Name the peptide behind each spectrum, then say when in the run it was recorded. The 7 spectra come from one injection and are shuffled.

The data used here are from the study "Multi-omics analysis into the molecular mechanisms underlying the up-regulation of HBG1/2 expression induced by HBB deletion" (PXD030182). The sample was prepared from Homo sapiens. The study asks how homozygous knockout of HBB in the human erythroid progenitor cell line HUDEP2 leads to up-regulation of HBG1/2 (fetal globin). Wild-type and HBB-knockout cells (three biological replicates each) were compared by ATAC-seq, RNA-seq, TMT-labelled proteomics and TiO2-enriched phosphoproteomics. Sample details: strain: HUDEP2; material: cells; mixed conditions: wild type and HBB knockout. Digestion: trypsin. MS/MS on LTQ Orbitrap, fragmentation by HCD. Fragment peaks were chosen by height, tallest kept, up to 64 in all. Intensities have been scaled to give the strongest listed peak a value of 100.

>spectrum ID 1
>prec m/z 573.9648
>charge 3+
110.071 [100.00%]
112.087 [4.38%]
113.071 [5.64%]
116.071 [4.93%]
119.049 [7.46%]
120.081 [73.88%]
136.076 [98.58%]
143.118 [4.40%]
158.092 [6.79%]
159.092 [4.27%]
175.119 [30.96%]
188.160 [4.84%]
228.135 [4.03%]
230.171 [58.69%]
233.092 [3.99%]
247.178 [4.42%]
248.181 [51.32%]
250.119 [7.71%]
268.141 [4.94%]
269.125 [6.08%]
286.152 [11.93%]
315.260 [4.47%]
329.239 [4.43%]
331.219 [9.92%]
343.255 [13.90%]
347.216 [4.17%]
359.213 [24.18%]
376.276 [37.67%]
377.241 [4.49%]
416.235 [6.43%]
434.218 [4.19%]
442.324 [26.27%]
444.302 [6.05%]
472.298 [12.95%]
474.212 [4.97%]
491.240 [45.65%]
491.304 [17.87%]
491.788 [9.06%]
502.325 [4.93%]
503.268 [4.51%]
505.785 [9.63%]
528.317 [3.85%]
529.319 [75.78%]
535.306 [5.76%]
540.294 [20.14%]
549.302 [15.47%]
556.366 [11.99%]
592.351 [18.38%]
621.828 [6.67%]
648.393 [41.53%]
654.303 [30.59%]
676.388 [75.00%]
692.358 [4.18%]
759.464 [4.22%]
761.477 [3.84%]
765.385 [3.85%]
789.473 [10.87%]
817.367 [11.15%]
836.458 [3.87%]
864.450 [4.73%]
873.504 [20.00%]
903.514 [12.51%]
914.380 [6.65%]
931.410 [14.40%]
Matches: {"[TMT6plex]-EIGFINYYGMQR": "near certain, 99%"}
Fragment ions: imm. R-NH3 = 112.087, imm. F = 120.081, imm. Y = 136.076, y1-NH3 = 158.092, y1 = 175.119, int. IN = 228.135, tag ion = 230.171, y2-NH3 = 286.152, a1 = 331.219, b1 = 359.213, y3 = 434.218, a2 = 444.302, b2 = 472.298, y4-NH3 = 474.212, y4 = 491.240, b3 = 529.319, a4 = 648.393, y5 = 654.303, b4 = 676.388, a5 = 761.477, b5 = 789.473, y6 = 817.367, b6 = 903.514, y7-NH3 = 914.380, y7 = 931.410
RT (min): 94.0

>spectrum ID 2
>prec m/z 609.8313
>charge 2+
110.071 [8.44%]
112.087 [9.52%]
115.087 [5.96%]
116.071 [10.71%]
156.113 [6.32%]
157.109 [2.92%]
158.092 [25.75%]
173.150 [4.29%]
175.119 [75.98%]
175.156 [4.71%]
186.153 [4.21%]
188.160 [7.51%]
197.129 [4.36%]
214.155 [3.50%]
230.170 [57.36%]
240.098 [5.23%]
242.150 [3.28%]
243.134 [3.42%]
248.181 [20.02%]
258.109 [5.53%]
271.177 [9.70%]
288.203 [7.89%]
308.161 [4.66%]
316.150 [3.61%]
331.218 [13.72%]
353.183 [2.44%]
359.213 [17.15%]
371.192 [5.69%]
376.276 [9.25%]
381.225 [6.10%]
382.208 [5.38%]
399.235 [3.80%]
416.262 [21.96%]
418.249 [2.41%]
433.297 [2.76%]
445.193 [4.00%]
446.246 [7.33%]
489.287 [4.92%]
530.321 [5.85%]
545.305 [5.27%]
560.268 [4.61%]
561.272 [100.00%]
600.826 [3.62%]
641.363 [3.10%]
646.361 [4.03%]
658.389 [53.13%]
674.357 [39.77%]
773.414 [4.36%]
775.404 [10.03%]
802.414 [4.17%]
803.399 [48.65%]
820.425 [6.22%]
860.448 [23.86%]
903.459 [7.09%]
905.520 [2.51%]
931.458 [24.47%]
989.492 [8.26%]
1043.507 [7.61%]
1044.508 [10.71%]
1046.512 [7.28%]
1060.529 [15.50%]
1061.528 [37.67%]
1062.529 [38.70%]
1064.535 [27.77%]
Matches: {"[TMT6plex]-ESDIEQLR": "near certain, 99%"}
Fragment ions: imm. R-NH3 = 112.087, y1-H2O = 157.109, y1-NH3 = 158.092, y1 = 175.119, int. QL-CO = 214.155, tag ion = 230.170, int. EQ-H2O = 240.098, int. QL = 242.150, int. IE = 243.134, int. EQ = 258.109, y2-NH3 = 271.177, y2 = 288.203, int. SDI = 316.150, a1 = 331.218, int. IEQ-H2O = 353.183, b1 = 359.213, int. IEQ = 371.192, y3-NH3 = 399.235, y3 = 416.262, a2 = 418.249, int. SDIE = 445.193, b2 = 446.246, y4 = 545.305, b3 = 561.272, parent-H2O²⁺ = 600.826, y5-NH3 = 641.363, a4 = 646.361, y5 = 658.389, b4 = 674.357, y6 = 773.414, a5 = 775.404, b5 = 803.399, y7 = 860.448, a6 = 903.459, b6 = 931.458
RT (min): 49.5

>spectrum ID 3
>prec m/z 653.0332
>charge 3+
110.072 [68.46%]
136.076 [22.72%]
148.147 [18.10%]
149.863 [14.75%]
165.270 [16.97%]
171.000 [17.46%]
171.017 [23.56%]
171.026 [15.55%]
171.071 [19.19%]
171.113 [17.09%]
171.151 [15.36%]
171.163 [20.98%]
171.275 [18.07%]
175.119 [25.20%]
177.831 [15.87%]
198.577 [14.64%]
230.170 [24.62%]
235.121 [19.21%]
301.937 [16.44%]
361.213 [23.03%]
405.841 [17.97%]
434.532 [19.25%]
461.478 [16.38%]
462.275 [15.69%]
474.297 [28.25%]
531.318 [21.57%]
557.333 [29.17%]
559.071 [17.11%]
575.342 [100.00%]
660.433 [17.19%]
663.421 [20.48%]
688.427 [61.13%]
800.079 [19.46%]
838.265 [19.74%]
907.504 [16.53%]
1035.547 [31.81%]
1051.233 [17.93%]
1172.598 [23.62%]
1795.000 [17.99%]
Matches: {"[TMT6plex]-MLTLPHGADEVYILR": "near certain, 99%"}
Fragment ions: imm. H = 110.072, imm. Y = 136.076, y1 = 175.119, tag ion = 230.170, int. PH = 235.121, b1 = 361.213, b2 = 474.297, b3-H2O = 557.333, b3 = 575.342, a4 = 660.433, y5 = 663.421, b4 = 688.427, y7 = 907.504, y9 = 1035.547, y10 = 1172.598
RT (min): 100.4

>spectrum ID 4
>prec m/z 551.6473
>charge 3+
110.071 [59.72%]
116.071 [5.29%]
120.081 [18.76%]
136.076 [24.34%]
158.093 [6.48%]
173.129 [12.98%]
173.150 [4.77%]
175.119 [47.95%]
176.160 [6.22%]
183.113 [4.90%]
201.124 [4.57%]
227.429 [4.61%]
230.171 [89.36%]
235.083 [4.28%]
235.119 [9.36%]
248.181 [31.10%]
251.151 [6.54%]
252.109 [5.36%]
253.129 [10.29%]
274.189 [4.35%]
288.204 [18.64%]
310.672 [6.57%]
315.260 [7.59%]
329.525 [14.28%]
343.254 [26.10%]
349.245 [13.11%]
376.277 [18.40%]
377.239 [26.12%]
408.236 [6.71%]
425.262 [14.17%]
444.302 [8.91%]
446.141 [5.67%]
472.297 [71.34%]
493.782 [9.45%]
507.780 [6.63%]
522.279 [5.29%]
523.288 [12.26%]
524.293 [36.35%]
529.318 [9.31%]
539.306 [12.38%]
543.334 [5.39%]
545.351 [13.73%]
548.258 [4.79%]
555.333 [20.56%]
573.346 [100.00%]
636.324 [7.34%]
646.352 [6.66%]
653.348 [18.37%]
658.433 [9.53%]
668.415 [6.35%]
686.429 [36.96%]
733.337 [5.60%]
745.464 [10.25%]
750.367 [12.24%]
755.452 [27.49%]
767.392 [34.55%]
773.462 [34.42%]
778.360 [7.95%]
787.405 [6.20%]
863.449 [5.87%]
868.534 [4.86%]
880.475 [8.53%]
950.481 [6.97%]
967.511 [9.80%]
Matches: {"[TMT6plex]-LETLSLNNNHLR": "near certain, 99%"}
Fragment ions: imm. H = 110.071, y1-NH3 = 158.093, int. LS-CO = 173.129, y1 = 175.119, int. LS-H2O = 183.113, int. LS = 201.124, tag ion = 230.171, int. HL = 251.151, int. NH = 252.109, y2 = 288.204, a1 = 315.260, b1 = 343.254, y3-NH3 = 408.236, y3 = 425.262, a2 = 444.302, b2 = 472.297, y4-NH3 = 522.279, y4 = 539.306, a3 = 545.351, b3-H2O = 555.333, b3 = 573.346, y5-NH3 = 636.324, y5 = 653.348, a4 = 658.433, b4-H2O = 668.415, b4 = 686.429, a5 = 745.464, y6-NH3 = 750.367, b5-H2O = 755.452, y6 = 767.392, b5 = 773.462, y7-NH3 = 863.449, b6-H2O = 868.534, y7 = 880.475, y8-NH3 = 950.481, y8 = 967.511
RT (min): 69.4

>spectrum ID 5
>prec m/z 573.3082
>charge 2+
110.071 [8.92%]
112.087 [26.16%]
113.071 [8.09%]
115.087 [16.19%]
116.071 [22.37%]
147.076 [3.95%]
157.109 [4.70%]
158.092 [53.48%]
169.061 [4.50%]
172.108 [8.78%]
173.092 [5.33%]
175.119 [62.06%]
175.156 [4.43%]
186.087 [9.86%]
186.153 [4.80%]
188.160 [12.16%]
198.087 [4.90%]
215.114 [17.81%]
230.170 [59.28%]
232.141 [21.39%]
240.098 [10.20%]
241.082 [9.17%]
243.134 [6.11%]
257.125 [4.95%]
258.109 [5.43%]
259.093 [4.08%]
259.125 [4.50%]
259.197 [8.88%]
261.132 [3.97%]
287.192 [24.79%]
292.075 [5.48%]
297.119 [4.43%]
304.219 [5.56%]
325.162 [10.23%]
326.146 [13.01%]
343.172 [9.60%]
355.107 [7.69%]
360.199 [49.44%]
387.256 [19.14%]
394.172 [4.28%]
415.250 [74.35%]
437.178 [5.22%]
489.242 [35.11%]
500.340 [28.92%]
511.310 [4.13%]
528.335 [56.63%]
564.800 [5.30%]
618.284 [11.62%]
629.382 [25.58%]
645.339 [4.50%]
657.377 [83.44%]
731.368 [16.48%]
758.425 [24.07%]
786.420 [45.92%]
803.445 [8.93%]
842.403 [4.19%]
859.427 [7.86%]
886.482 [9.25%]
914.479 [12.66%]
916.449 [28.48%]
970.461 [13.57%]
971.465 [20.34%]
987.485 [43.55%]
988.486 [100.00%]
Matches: {"[TMT6plex]-GQLEEQGR": "near certain, 99%"}
Fragment ions: imm. R-NH3 = 112.087, y1-H2O = 157.109, y1-NH3 = 158.092, y1 = 175.119, int. QG = 186.087, y2-NH3 = 215.114, tag ion = 230.170, y2 = 232.141, int. EQ-H2O = 240.098, int. EE-H2O = 241.082, int. LE = 243.134, int. EQ = 258.109, int. EE = 259.093, a1 = 259.197, b1 = 287.192, y3-NH3 = 343.172, y3 = 360.199, a2 = 387.256, b2 = 415.250, y4 = 489.242, a3 = 500.340, b3-NH3 = 511.310, b3 = 528.335, parent-NH3²⁺ = 564.800, y5 = 618.284, a4 = 629.382, b4 = 657.377, y6 = 731.368, a5 = 758.425, b5 = 786.420, y7-NH3 = 842.403, y7 = 859.427, a6 = 886.482, b6 = 914.479
RT (min): 23.4

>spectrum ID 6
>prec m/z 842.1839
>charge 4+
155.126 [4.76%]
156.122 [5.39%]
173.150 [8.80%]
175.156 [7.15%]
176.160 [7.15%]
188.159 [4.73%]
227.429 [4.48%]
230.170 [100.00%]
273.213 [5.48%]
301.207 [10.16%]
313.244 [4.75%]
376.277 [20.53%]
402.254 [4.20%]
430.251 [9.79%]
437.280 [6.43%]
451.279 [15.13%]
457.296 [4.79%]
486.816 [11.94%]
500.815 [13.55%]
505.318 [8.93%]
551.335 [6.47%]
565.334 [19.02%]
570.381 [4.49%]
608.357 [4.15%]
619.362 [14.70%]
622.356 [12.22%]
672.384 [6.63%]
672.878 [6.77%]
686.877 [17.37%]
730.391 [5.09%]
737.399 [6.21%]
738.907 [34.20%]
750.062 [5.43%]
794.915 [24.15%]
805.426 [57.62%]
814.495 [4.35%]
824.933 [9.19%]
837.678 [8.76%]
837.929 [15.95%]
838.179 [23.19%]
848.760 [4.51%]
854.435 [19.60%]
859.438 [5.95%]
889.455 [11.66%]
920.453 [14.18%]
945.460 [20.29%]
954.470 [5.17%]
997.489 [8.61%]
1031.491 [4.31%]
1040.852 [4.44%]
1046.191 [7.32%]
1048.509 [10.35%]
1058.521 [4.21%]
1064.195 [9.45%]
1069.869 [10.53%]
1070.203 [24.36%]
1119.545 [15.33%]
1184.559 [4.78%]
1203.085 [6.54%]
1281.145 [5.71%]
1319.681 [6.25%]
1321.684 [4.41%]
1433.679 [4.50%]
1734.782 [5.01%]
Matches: {"[TMT6plex]-AENK[TMT6plex]VENETDEGDK[TMT6plex]AQDGENEK[TMT6plex]": "near certain, 99%"}
Fragment ions: tag ion = 230.170, a1 = 273.213, b1 = 301.207, y1 = 376.277, a2 = 402.254, b2 = 430.251, b4²⁺ = 451.279, b5²⁺ = 500.815, y2 = 505.318, b6²⁺ = 565.334, y3 = 619.362, b7²⁺ = 622.356, int. DK[TMT6plex]AQ = 672.384, b8²⁺ = 686.877, y4-H2O = 730.391, b9²⁺ = 737.399, y9²⁺ = 738.907, b10²⁺ = 794.915, y5 = 805.426, y11²⁺ = 824.933, parent-H2O⁴⁺ = 837.678, parent-NH3⁴⁺ = 837.929, parent-NH3⁴⁺ M+1 = 838.179, b17³⁺ = 854.435, b11²⁺ = 859.438, y12²⁺ = 889.455, y6 = 920.453, b13²⁺ = 945.460, b20³⁺ = 954.470, y14²⁺ = 997.489, y7-NH3 = 1031.491, y7 = 1048.509, y8 = 1119.545, b17²⁺ = 1281.145
RT (min): 47.4

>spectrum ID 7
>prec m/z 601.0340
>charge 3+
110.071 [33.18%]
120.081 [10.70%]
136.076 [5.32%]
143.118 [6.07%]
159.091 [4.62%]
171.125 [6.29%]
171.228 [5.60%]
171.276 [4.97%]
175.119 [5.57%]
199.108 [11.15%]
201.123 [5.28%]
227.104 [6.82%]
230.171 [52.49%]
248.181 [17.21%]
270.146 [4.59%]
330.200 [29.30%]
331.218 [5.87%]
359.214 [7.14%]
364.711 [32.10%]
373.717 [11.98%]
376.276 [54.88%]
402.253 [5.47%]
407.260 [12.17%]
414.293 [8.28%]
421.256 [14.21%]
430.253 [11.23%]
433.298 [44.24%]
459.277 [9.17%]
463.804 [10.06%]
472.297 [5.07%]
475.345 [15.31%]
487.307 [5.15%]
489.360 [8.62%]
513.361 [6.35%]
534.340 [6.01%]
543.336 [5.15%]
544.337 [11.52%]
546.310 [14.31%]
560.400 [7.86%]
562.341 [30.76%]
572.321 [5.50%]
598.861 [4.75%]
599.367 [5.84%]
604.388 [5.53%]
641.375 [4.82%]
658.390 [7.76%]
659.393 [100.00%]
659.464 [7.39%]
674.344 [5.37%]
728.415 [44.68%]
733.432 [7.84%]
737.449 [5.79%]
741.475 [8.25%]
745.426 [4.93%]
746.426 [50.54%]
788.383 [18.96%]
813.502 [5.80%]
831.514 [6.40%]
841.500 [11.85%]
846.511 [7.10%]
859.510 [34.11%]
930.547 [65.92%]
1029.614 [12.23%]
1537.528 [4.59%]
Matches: {"[TMT6plex]-TQSLSLAVIPEGK[TMT6plex]": "near certain, 99%"}
Fragment ions: int. PE-CO = 199.108, int. SL = 201.123, int. PE = 227.104, tag ion = 230.171, y4²⁺ = 330.200, b1 = 331.218, y1 = 376.276, y2 = 433.298, b2 = 459.277, b3 = 546.310, y3 = 562.341, b4 = 659.393, b5-H2O = 728.415, b5 = 746.426, a6 = 831.514, b6-H2O = 841.500, b6 = 859.510, b7 = 930.547, b8 = 1029.614
RT (min): 93.9